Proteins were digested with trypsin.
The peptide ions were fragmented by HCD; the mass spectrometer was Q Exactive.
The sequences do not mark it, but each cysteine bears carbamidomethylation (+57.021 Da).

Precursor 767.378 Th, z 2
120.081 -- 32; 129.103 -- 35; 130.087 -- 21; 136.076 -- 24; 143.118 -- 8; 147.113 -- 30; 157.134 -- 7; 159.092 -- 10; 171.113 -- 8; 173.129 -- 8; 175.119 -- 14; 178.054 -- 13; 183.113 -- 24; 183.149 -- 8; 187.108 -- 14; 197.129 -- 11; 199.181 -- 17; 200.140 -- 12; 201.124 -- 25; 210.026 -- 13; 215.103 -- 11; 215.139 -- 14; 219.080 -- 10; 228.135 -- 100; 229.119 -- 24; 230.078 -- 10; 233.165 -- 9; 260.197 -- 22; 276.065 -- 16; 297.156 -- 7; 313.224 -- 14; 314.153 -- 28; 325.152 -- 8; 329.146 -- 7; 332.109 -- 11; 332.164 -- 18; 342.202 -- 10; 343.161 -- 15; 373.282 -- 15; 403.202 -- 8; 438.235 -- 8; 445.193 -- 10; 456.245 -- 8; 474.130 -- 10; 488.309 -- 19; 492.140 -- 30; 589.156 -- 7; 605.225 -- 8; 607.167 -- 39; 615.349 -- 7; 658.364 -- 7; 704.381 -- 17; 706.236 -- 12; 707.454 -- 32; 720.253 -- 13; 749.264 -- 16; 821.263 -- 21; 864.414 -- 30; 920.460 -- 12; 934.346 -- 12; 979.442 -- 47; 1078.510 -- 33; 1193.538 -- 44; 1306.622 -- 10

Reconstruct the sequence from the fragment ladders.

A neutral mass of 1532.741 Da follows from the precursor at m/z 767.378 with charge 2+.

y series (read from the C-terminus; start 19.018, water plus a proton):
y1 147.113: +128.095 = K
y2 260.197: +113.084 = L/I
y3 373.282: +113.085 = L/I
y4 488.309: +115.027 = D
y6 704.381: +216.072 = maybe D + T, or E + S; order not shown
y7 864.414: +160.033 = C(+57.02)
y8 979.442: +115.028 = D
y9 1078.510: +99.068 = V
y10 1193.538: +115.028 = D
y11 1306.622: +113.084 = L/I
Subtracting the last y ion from MH+: 227.13 = maybe A + R, or L/I + N, or Q + V; order not shown

From a start of one proton (1.007), the b ions read from the N-terminal end:
b ion 228.135: +227.128 = maybe A + R, or L/I + N, or Q + V; order not shown
b ion 456.245: +228.110 = maybe D + L/I, or E + V, or M + P; order not shown

Reading, N- to C-terminus: <gap 227.128>LDVDC<gap 216.072>DLLK (unresolved stretches are given as masses). I and L are not distinguished.

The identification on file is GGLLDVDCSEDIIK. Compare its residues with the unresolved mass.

The gap of 227.128 is GGL, calculated 227.127.
The gap of 216.072 is SE, calculated 216.075.
Total: 1532.739 Da calculated, 1532.741 Da from the precursor.

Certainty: 0.99
Assignments:
y1+ 147.113
y2+ 260.197
y3+ 373.282
y4+ 488.309
y6+ 704.381
y7+ 864.414
y8+ 979.442
y9+ 1078.510
y10+ 1193.538
y11+ 1306.622
b3+ 228.135
b5+ 456.245
y1-H2O+ 129.103
y1-NH3+ 130.087
b5-H2O+ 438.235
a3+ 200.140
internal-SED 332.109
internal-LLD 342.202
internal-SEDI 445.193
internal-DCSE 492.140